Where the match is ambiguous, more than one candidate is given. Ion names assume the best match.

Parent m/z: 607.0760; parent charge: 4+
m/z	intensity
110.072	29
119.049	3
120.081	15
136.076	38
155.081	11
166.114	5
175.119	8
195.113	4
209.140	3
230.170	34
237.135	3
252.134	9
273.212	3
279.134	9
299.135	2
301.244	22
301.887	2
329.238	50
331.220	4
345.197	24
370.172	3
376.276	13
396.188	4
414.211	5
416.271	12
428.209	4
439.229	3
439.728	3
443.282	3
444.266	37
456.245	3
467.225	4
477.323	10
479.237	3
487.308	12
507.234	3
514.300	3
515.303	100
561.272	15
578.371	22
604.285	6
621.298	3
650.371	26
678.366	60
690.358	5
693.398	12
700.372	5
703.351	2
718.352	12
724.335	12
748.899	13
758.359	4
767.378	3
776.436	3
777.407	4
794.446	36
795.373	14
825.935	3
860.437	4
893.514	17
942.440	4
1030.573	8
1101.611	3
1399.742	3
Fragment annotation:
110.072: imm H
136.076: imm Y
155.081: int(PG)
195.113: int(PP)
209.140: int(HV-CO)
230.170: whole tag
237.135: int(HV)
252.134: int(PPG)
299.135: int(PSN)
345.197: b1
370.172: int(PSNA)
376.276: y1
396.188: int(PPSN)
416.271: a2
444.266: b2
467.225: int(PPSNA)
477.323: y2
487.308: a3
507.234: int(PSNAH)
515.303: b3
578.371: y3
604.285: int(PPSNAH)
650.371: a4
678.366: b4
693.398: y4
700.372: y11^2
748.899: y12^2
776.436: y5-H2O
777.407: y13^2
794.446: y5
825.935: y14^2
893.514: y6
1030.573: y7
1101.611: y8
1399.742: y11
Proposed peptides:
1) (tmt)-DVAYPPGPPSNAHVTDTTK(tmt)	99%
Modifications: a TMT 6/10/11-plex tag on the N-terminus and a TMT 6/10/11-plex tag on K19; Precursor error: +2.4 ppm; Source protein: Titin (Ttn, A2ASS6); Protein positions: 22457-22475; Neutral mass: 2424.275 Da; Order taken from the database: P9-N11

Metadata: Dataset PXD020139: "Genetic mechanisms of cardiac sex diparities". Taxon: Mus musculus. The sample: material: heart; mixed conditions: sexes and strains or genotypes in one TMT set; fraction: 3. The peptides come from proteins digested with trypsin. Instrument = Q Exactive HF; fragmentation = HCD.